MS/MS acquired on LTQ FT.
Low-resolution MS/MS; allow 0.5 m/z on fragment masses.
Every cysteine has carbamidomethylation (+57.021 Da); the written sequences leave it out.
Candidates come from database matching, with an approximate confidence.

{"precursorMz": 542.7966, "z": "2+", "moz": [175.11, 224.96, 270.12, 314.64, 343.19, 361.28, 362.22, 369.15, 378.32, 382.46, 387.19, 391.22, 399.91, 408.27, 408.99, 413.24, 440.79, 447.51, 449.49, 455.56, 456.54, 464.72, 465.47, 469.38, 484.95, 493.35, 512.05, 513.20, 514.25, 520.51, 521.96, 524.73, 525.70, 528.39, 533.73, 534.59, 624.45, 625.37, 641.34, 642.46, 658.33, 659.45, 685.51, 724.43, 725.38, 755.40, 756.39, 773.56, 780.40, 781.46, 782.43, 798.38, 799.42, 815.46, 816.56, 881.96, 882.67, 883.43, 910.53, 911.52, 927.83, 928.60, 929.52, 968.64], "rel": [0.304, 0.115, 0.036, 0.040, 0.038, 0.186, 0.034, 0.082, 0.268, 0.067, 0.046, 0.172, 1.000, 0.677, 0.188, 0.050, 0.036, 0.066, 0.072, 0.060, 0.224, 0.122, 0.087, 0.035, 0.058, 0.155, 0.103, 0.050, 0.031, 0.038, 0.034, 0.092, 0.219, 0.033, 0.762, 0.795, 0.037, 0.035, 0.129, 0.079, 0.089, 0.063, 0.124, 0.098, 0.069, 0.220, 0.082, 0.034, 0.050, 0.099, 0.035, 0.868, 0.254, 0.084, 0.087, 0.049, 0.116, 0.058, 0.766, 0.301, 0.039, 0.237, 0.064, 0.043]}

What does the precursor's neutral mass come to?
Neutral mass: 1083.579 Da; formula: (m/z − 1.00728) × 2.

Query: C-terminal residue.
The residue is arginine (R).

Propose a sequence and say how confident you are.
GSGKGGKP(ox)PQR 0.90; alternatively GSGKGGKPP(ox)QR 0.05

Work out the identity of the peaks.
175.11 = y1, 641.34 = y5, 755.40 = y7, 378.32 = y7²⁺, 387.19 = b5, 782.43 = b9, 910.53 = b10, 369.15 = b5-H2O, 533.73 = parent-H2O²⁺, 534.59 = parent-NH3²⁺, 756.39 = y7+i, 911.52 = b10+i

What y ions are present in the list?
y1, y5 and y7.

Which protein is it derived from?
BCLAF1 and THRAP3 family member 3 (BCLAF3, A2AJT9), residues 147 to 157.

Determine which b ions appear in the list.
b5, b9 and b10.

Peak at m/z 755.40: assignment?
The ion observed at m/z 755.40 is y7. It represents the last 7 residues (GGKPPQR), charge 1+.